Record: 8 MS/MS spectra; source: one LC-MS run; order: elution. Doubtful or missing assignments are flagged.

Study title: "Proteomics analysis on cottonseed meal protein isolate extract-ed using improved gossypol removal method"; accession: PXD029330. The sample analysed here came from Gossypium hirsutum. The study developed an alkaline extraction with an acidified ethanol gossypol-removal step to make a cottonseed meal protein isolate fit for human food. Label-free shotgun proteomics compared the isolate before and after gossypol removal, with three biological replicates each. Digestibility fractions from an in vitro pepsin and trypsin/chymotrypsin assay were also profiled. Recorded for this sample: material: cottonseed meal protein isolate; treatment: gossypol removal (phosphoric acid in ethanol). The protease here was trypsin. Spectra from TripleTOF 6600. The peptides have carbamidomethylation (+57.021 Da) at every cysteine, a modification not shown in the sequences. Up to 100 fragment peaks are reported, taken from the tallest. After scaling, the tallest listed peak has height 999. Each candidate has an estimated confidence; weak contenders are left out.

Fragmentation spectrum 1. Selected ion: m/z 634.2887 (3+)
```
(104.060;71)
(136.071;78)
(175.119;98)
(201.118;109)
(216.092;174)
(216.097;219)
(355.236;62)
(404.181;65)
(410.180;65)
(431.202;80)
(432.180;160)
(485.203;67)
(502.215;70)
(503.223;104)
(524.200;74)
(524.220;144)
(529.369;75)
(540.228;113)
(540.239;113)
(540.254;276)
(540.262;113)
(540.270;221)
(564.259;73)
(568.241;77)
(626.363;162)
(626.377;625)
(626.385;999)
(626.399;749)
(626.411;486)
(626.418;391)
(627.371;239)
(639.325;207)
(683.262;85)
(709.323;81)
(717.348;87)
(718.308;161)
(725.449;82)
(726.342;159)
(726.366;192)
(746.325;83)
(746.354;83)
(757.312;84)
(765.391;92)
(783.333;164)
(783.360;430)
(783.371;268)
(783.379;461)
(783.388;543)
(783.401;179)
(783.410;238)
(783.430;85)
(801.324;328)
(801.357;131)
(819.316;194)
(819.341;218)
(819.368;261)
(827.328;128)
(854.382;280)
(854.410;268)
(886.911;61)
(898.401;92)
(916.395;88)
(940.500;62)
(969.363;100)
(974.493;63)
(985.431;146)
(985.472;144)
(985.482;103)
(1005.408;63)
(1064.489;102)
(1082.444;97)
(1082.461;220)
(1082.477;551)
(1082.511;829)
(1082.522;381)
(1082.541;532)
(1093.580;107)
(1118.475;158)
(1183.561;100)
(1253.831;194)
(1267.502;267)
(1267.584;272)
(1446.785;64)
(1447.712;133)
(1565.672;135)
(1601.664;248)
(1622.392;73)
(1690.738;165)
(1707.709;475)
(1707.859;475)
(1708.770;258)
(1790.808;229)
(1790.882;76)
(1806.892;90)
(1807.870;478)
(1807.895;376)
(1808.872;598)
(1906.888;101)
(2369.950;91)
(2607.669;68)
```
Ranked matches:
#1 TNSEATNTPMAGSVSFMR: firm, 99%
Calculated monoisotopic mass: 1899.8455 Da
Precursor mass error: -0.6 ppm
Explained intensity: 20%
Bond coverage: 11 of 17
Observed mass: 1899.844 Da
Peptide ends: one end was not made by the enzyme
Matched peaks: 175.119 is y1; 216.097 is b2; 432.180 is b4; 485.203 is b5-H2O; 540.262 is y4; 639.325 is y5; 709.323 is y6-NH3; 718.308 is b7; 726.342 is y14-H2O++; 726.366 is y6; 783.379 is y7; 801.324 is b8-H2O; 819.341 is b8; 854.410 is y8; 898.401 is b9-H2O; 916.395 is b9; 985.472 is y9; 1064.489 is y10-H2O; 1082.511 is y10; 1118.475 is b11; 1183.561 is y11

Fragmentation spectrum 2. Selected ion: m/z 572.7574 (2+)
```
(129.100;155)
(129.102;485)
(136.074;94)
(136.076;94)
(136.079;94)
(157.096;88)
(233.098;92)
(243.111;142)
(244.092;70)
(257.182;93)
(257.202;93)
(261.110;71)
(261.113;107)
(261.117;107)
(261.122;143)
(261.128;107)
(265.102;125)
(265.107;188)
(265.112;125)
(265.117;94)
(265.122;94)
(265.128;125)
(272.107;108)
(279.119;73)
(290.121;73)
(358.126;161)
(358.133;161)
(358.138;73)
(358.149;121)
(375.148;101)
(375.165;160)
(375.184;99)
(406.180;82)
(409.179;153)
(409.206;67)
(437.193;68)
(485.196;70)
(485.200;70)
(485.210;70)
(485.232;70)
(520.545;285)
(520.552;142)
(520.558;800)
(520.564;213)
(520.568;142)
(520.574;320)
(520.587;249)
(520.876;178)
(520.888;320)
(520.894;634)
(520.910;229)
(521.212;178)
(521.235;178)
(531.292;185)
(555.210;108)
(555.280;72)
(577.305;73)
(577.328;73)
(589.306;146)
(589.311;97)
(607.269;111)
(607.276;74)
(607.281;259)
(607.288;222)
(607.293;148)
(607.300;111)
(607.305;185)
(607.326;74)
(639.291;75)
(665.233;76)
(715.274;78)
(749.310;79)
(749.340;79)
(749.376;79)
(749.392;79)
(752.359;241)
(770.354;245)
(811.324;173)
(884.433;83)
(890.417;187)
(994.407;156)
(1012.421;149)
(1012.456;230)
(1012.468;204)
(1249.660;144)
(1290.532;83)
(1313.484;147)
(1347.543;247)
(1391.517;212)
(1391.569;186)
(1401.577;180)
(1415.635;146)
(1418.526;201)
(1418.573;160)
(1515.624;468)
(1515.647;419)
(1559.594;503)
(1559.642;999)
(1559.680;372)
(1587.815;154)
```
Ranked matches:
#1 MTGFGLYNQN: good, 90%
Calculated monoisotopic mass: 1143.5019 Da
Precursor mass error: -1.4 ppm
Explained intensity: 12%
Bond coverage: 7 of 9
Observed mass: 1143.500 Da
Peptide ends: one end was not made by the enzyme
Matched peaks: 136.076 is imm. Y; 233.098 is b2; 243.111 is y2-H2O; 244.092 is y2-NH3; 261.117 is y2; 272.107 is b3-H2O; 290.121 is b3; 358.138 is y3-NH3; 375.165 is y3; 437.193 is b4; 521.212 is y4-NH3; 607.293 is b6; 752.359 is b7-H2O; 770.354 is b7; 1012.456 is b9

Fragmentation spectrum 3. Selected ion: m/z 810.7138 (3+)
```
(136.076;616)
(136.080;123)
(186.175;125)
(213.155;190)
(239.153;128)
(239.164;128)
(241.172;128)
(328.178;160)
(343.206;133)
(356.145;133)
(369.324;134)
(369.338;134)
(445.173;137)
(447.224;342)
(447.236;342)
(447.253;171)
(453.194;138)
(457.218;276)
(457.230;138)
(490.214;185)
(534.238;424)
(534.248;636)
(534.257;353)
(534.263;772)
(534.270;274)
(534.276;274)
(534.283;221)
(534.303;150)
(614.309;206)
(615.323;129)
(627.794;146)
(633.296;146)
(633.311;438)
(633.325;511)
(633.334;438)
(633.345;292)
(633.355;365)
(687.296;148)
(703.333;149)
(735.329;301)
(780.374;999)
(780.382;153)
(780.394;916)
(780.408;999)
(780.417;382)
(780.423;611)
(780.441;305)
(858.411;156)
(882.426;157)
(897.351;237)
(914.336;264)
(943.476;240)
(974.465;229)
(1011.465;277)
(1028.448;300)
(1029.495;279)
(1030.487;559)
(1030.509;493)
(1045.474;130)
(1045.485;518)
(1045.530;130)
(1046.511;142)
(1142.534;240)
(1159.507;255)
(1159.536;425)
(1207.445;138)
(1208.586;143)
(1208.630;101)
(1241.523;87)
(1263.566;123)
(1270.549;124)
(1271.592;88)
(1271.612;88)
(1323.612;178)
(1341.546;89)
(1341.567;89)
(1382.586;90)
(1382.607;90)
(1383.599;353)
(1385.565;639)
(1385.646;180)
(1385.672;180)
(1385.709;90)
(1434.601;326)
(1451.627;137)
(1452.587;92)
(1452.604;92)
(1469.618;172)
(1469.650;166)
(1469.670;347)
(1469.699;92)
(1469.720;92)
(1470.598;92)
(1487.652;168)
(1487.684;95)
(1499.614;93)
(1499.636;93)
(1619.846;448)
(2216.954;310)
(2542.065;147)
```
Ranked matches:
#1 LVDEVFNNNPQ(+0.98)ESYFVSGQSR: fair, 70%
#2 LVDEVFNNNPQESYFVSGQSR with an M+1 precursor: speculative, 10%
#3 LVDEVFNN(+0.98)NPQESYFVSGQSR: speculative, 5%
#4 LVDEVFN(+0.98)NNPQESYFVSGQSR: speculative, 5%
Observed mass: 2429.120 Da
Matched peaks (top candidate): 136.076 is imm. Y; 356.145 is PQ(+0.98)E internal; 447.236 is y4; 457.230 is b4; 534.263 is y5; 615.323 is y6-H2O; 633.334 is y6; 780.394 is y7; 943.476 is y8; 1028.448 is b9-NH3; 1030.487 is y9; 1045.485 is b9; 1142.534 is b10; 1159.536 is y10; 1270.549 is y11-H2O; 1271.592 is b11; 1382.607 is b12-H2O; 1383.599 is b12-NH3; 1385.646 is y12; 1469.650 is b13-H2O; 1487.652 is b13

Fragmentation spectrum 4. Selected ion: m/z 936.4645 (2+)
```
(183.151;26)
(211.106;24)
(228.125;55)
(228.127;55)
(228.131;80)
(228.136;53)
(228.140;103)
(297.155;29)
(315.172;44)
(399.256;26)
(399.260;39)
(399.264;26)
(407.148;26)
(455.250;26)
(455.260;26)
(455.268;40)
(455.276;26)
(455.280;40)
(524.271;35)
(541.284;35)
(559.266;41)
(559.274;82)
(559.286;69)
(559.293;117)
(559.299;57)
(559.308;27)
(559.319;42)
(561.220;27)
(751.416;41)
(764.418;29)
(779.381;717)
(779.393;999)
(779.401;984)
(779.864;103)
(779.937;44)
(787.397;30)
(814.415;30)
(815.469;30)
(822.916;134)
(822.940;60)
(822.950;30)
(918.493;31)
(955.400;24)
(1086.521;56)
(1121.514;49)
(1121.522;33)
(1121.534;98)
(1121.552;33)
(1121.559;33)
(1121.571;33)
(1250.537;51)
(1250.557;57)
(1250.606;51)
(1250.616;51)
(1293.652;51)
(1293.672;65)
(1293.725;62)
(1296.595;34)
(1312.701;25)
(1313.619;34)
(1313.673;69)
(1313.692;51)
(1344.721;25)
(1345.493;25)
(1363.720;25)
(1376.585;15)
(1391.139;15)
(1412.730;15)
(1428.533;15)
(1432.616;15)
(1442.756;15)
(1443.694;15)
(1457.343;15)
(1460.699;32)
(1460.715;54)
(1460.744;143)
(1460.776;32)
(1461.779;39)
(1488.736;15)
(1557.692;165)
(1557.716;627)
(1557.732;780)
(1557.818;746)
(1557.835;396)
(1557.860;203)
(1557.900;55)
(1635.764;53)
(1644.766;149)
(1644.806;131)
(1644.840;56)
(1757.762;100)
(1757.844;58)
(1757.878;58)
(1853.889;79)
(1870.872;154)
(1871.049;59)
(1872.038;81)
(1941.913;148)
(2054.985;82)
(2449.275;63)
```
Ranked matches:
#1 NLSPPLEWYNVPEGTR: tentative, 50%
#2 another sequence or form: tentative, 50%
Observed mass: 1870.914 Da
Matched peaks: 211.106 is b2-NH3; 228.136 is b2; 297.155 is b3-H2O; 315.172 is b3; 559.286 is y5; 779.393 is y13++; 822.916 is y14++; 1121.534 is y9; 1250.557 is y10; 1313.673 is b11; 1443.694 is y12-NH3; 1460.715 is y12; 1644.806 is y14; 1757.878 is y15

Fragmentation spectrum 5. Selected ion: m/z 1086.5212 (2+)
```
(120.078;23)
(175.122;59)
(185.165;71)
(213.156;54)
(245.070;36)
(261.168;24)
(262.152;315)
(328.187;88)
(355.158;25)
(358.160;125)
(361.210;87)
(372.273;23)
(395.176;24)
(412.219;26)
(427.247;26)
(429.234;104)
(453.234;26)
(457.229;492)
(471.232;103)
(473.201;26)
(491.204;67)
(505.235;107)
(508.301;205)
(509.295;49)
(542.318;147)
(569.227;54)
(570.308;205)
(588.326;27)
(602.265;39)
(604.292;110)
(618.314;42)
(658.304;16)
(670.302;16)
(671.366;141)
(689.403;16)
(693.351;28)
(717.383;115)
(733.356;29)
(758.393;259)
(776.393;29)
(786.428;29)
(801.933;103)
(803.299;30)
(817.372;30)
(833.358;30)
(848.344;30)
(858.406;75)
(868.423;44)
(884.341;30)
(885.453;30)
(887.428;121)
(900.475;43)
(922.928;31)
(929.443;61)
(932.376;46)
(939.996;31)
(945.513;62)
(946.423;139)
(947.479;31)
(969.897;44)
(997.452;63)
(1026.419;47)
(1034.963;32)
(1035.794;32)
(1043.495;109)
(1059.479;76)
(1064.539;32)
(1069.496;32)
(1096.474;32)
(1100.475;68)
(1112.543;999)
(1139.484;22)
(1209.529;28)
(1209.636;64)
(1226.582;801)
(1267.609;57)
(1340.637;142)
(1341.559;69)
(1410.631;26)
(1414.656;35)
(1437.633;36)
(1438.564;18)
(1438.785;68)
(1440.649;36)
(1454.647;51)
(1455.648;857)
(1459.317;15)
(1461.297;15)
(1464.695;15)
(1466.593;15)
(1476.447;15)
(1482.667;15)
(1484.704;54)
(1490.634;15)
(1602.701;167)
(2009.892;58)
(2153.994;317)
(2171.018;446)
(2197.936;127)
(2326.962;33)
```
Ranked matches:
#1 LVDEIFN(+0.98)NNPQESYFVSR: good, 90%
#2 LVDEIFNN(+0.98)NPQESYFVSR: speculative, 5%
The fragments leave the site open.
Calculated monoisotopic mass: 2171.0171 Da
Precursor mass error: +4.9 ppm
Explained intensity: 56%
Bond coverage: 12 of 17
Observed mass: 2171.028 Da
Matched peaks (top candidate): 120.078 is imm. F; 175.122 is y1; 185.165 is a2; 213.156 is b2; 262.152 is y2; 328.187 is b3; 358.160 is DEI internal; 429.234 is a4; 457.229 is b4; 542.318 is a5; 570.308 is b5; 717.383 is b6; 758.393 is y6; 858.406 is y14++; 887.428 is y7; 922.928 is y15++; 929.443 is b8-NH3; 1112.543 is y9; 1226.582 is y10; 1267.609 is b11-H2O; 1340.637 is y11; 1414.656 is b12; 1437.633 is y12-H2O; 1455.648 is y12; 1602.701 is y13

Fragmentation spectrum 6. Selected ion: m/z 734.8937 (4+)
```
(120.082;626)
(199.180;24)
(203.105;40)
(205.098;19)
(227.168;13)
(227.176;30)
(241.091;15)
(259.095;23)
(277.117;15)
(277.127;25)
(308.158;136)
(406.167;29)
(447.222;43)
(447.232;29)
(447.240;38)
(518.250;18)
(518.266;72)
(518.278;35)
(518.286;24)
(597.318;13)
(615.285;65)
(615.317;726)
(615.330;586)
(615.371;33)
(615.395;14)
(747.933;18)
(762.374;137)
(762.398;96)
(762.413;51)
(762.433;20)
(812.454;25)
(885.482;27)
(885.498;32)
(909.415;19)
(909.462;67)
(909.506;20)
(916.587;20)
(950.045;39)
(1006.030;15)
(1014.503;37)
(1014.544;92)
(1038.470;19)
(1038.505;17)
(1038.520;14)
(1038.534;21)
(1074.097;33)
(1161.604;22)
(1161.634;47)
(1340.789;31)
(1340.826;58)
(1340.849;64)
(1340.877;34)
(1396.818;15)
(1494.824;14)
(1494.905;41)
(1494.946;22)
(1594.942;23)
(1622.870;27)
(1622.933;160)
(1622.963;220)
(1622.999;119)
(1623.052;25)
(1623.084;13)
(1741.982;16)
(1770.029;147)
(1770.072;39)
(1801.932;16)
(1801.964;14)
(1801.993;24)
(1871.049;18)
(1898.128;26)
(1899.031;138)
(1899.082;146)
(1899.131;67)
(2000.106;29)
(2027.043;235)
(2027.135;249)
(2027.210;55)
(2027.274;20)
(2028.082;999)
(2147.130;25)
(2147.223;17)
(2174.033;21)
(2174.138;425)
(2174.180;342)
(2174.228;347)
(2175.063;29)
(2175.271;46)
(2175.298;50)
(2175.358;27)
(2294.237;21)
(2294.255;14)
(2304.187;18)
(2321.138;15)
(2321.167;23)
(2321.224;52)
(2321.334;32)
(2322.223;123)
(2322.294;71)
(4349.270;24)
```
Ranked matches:
#1 LIIAVLHRPVNNPGQFEEFFPAGSQR: good, 90%
Calculated monoisotopic mass: 2935.5457 Da
Precursor mass error: -0.0 ppm
Explained intensity: 46%
Bond coverage: 11 of 25
Observed mass: 2935.546 Da
Matched peaks: 120.082 is imm. F; 199.180 is a2; 227.176 is b2; 259.095 is EE internal; 277.117 is FE internal; 308.158 is y6++; 447.232 is y4; 518.266 is y5; 597.318 is y6-H2O; 615.317 is y6; 762.398 is y7; 885.498 is b16++; 909.462 is y8; 950.045 is b17++; 1006.030 is b18-NH3++; 1014.544 is b18++; 1038.505 is y9; 1161.634 is b20++; 1340.826 is b12; 1494.905 is b14; 1622.963 is b15; 1770.029 is b16; 1899.082 is b17; 2000.106 is a18; 2028.082 is b18; 2294.255 is a20; 2304.187 is b20-H2O; 2322.223 is b20

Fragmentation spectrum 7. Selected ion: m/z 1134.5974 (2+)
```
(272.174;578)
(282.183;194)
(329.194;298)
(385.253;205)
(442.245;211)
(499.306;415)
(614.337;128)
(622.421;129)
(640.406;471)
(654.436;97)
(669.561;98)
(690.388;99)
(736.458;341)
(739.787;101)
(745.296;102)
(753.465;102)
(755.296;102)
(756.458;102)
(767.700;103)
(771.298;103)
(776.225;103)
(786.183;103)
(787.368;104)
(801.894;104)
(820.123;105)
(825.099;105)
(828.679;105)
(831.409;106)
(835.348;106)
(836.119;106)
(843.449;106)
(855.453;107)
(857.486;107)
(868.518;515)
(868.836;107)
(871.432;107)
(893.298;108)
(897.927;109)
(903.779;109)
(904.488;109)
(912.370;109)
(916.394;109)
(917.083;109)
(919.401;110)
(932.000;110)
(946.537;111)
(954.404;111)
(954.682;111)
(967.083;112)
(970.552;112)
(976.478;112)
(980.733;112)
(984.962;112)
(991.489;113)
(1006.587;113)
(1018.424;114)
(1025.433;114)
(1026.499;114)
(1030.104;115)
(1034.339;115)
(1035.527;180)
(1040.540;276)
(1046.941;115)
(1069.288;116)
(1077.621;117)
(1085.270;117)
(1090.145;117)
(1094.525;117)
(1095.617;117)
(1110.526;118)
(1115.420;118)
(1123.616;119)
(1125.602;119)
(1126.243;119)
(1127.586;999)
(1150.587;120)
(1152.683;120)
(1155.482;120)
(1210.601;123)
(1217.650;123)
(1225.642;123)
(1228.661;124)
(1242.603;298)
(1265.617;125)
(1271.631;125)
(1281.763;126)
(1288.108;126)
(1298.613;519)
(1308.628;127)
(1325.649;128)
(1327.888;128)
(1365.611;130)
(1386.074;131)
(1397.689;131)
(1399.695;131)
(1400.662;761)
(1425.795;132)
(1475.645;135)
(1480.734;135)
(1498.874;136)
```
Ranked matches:
#1 VVTINLLDTGN(+0.98)SANQLDNIPR: good, 95%
Calculated monoisotopic mass: 2267.1757 Da
Precursor mass error: +2.0 ppm
Explained intensity: 38%
Bond coverage: 12 of 20
Observed mass: 2267.180 Da
Matched peaks: 272.174 is y2; 282.183 is b3-H2O; 385.253 is y3; 499.306 is y4; 614.337 is y5; 640.406 is b6; 736.458 is b7-NH3; 855.453 is y7; 868.518 is b8; 871.432 is y16++; 976.478 is y18-NH3++; 1035.527 is y19++; 1040.540 is y9; 1123.616 is b11-H2O; 1125.602 is precursor-H2O++; 1127.586 is y10; 1228.661 is b12; 1242.603 is y11; 1400.662 is y13

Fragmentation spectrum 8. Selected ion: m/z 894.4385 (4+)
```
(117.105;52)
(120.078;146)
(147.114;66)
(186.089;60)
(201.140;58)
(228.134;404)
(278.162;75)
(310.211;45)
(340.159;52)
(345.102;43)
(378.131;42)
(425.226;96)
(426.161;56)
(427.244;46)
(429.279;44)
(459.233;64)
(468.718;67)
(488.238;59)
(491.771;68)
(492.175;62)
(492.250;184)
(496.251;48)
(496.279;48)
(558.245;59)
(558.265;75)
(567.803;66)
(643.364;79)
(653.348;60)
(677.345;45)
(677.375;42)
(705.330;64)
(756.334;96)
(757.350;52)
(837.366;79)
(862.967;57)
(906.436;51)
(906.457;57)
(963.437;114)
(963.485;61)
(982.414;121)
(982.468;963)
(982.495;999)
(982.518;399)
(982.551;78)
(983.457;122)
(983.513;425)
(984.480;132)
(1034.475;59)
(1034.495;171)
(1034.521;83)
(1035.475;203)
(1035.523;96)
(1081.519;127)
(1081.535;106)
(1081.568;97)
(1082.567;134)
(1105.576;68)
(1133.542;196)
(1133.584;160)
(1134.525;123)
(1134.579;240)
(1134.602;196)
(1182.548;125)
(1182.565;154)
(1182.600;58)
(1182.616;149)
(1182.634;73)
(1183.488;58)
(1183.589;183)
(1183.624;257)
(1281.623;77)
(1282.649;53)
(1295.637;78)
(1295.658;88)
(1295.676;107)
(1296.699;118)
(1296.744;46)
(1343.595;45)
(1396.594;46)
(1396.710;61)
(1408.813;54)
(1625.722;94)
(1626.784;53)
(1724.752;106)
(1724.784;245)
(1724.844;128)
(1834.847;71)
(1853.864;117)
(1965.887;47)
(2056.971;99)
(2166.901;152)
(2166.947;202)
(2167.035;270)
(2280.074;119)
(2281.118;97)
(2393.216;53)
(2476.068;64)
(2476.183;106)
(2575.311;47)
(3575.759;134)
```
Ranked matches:
#1 VQVVNHN(+0.98)GDAVFDDNVEQGQLLTVPQNFAFMK: tentative, 50%
#2 VQVVNHNGDAVFDDN(+0.98)VEQGQLLTVPQNFAFMK: speculative, 15%
#3 another sequence or form: speculative, 35%
The fragments leave the site open.
Observed mass: 3573.725 Da
Matched peaks (top candidate): 120.078 is imm. F; 147.114 is y1; 228.134 is b2; 340.159 is PQN internal; 345.102 is DDN internal; 378.131 is FDD internal; 425.226 is y3; 492.175 is FDDN internal; 496.251 is y4; 558.265 is PQNFA internal; 677.375 is b6; 705.330 is PQNFAF internal; 756.334 is b14++; 982.468 is y8; 1035.475 is b10; 1081.535 is y9; 1182.600 is y10; 1281.623 is b12; 1295.676 is y11; 1625.722 is b15; 1724.784 is b16; 1853.864 is b17; 2166.947 is b20; 2280.074 is b21; 2476.183 is b23-H2O